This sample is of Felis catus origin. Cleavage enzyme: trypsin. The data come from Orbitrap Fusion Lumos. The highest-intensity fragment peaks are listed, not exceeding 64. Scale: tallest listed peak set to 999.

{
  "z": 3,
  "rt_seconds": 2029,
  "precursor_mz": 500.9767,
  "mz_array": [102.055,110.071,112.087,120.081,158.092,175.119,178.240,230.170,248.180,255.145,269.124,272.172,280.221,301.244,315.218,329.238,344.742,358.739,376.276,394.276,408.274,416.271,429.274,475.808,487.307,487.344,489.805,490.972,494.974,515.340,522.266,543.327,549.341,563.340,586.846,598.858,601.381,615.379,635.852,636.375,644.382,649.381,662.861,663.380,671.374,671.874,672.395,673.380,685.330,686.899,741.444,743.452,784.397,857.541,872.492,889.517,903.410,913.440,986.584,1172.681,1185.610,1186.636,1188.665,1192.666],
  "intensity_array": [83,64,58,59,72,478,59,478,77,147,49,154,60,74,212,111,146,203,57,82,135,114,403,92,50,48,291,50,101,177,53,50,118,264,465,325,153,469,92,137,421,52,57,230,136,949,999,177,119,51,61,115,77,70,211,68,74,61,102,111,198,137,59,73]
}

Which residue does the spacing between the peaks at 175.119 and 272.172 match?
Here the gap is 97.053, a match for proline (P) with its residue mass of 97.053.

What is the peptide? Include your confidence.
[TMT6plex]-VSVEVEK[TMT6plex]PR
Assignment confidence: firm, 99%
Competing matches: nothing close

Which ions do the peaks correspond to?
102.055 [imm. E], 112.087 [imm. R-NH3], 158.092 [y1-NH3], 175.119 [y1], 230.170 [intact tag], 255.145 [y2-NH3], 272.172 [y2], 301.244 [a1], 315.218 [y3++], 329.238 [b1], 416.271 [b2], 429.274 [y5++], 487.344 [a3], 494.974 [precursor-H2O+++], 515.340 [b3], 543.327 [y7++], 586.846 [y8++], 615.379 [b7++], 644.382 [b4], 741.444 [y4-NH3], 743.452 [b5], 857.541 [y5], 872.492 [b6], 986.584 [y6], 1172.681 [y8]